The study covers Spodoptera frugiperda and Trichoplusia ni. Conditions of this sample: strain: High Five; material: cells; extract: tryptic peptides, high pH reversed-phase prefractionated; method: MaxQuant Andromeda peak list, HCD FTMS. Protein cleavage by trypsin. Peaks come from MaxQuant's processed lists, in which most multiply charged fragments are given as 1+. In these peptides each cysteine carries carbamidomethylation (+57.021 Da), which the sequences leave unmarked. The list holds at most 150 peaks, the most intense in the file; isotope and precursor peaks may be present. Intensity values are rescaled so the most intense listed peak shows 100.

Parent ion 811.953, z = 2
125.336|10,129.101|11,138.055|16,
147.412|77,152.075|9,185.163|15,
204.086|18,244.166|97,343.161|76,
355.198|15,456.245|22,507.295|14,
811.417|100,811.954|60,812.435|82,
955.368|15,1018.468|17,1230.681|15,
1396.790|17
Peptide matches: {"VQDIIKEPEVVEPK": "60%"}
Observed mass: 1621.891 Da
Ions assigned: y1-H2O at 129.101; y2 at 244.166; b3 at 343.161; y3-H2O at 355.198; b4 at 456.245; precursor++ at 811.954